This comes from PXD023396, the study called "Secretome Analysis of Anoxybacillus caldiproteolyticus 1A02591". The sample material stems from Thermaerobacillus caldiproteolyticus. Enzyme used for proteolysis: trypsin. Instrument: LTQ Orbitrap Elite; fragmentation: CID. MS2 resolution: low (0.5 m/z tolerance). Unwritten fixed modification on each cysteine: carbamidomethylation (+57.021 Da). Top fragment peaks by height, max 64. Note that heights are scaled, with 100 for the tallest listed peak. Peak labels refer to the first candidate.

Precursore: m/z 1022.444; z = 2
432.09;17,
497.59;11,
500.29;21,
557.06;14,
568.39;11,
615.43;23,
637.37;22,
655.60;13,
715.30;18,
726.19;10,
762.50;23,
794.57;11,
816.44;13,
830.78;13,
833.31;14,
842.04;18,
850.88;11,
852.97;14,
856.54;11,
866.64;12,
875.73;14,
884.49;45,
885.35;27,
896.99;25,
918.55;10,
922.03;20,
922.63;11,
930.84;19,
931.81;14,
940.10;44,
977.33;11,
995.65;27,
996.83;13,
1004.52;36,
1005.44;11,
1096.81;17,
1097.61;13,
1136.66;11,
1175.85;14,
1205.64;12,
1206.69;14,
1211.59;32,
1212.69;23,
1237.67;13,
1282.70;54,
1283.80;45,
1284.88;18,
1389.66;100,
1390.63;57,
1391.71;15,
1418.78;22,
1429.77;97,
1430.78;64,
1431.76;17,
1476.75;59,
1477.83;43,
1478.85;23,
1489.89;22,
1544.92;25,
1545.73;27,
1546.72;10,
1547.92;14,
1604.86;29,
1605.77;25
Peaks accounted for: 500.29 y4+; 615.43 y5+; 762.50 y6+; 833.31 y7+; 1205.64 y10+; 1389.66 y12+; 1476.75 y13+; 1547.92 y14+; 1604.86 y15+; 884.49 y16++; 497.59 b4+; 568.39 b5+; 655.60 b6+; 995.65 b9+; 1096.81 b10+; 1211.59 b11+; 1282.70 b12+; 1429.77 b13+; 1544.92 b14+; 940.10 b17++; 637.37 b6-H2O+; 996.83 b9+ M+1; 1212.69 b11+ M+1; 1283.80 b12+ M+1; 1390.63 y12+ M+1; 1430.78 b13+ M+1; 1477.83 y13+ M+1; 1545.73 b14+ M+1; 1605.77 y15+ M+1
Leading candidate: YLYGASPSRTDAFDCSSF
P(correct): 99%
Mods: only the fixed ones; Chemical formula: C90H126N22O31S; Calculated monoisotopic mass: 2042.8680 Da; Matched intensity: 64%; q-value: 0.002; Source protein: Peptidoglycan endopeptidase LytE (HNR31_002830, A0A7V9Z8J9); Residues: 255-272; Protein's organism: Thermaerobacillus caldiproteolyticus; Cleavage: one end was not made by the enzyme